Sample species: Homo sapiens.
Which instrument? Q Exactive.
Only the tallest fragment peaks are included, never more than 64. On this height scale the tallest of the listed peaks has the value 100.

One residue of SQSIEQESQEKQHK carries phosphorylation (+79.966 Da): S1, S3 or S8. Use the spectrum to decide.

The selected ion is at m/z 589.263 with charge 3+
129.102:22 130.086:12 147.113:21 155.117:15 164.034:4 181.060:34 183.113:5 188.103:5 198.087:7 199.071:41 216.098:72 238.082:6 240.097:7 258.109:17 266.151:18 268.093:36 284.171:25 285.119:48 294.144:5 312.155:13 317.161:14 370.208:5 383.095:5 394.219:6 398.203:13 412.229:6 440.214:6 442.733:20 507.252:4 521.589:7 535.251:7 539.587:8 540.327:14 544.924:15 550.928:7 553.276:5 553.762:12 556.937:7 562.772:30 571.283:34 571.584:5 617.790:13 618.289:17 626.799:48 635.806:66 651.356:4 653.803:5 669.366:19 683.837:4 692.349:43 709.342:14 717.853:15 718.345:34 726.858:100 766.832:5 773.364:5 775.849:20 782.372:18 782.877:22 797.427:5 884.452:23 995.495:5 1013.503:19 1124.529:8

Site assignment: S3 (SQS(ph)IEQESQEKQHK). Checked against b2 at 216.098 and y12^2 at 775.849: S3 fits, no fit for S1. S3 fits y9^2 at 571.283, y10^2 at 635.806 and y11^2 at 692.349; the alternative, S8, fails to.

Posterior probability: 0.99
Explained peaks: y1-H2O (129.102), y1-NH3 (130.086), y1 (147.113), a2 (188.103), b2-H2O (198.087), b2-NH3 (199.071), b2 (216.098), internal EQ-H2O (240.097), internal EQ (258.109), y2 (284.171), b3-H3PO4 (285.119), b3 (383.095), y3-H2O (394.219), b4-H3PO4 (398.203), y3 (412.229), y7^2 (442.733), y8^2 (507.252), y4 (540.327), y9-NH3^2 (562.772), y9^2 (571.283), y10-H2O^2 (626.799), y10^2 (635.806), y5-H2O (651.356), y5 (669.366), y11-NH3^2 (683.837), y11^2 (692.349), y12-H3PO4^2 (726.858), y12-H2O^2 (766.832), y12^2 (775.849), y6 (797.427), y7 (884.452), y8-H2O (995.495), y8 (1013.503), y9-NH3 (1124.529)